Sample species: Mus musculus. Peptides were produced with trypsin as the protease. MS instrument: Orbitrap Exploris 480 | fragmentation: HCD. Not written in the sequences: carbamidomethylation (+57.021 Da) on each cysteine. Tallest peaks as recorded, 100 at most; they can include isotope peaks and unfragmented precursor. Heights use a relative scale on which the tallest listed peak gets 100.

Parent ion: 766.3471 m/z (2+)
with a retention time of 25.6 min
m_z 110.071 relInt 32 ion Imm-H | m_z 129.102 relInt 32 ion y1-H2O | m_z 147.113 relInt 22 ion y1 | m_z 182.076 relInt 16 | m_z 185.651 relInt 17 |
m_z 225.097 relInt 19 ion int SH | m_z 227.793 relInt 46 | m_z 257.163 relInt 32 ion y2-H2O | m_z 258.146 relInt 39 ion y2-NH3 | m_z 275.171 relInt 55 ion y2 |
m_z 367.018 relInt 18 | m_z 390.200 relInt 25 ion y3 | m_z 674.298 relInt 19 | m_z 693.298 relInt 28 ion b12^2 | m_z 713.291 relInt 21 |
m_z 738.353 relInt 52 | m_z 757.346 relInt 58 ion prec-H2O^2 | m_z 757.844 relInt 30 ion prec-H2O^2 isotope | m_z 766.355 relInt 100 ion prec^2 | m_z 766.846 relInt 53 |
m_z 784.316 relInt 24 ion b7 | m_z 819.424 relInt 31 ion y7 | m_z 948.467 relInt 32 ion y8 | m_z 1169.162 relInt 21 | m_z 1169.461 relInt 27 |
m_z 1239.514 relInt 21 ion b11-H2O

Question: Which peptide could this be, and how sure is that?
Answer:
  ETESHEATEKDQK (0.99)

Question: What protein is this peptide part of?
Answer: Splicing regulator SDE2 (Sde2, Q8K1J5), residues 329 to 341.

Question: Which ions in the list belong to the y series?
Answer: y1, y2, y3, y7 and y8.

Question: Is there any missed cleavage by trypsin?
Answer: Missed cleavage count: 1; located after K10.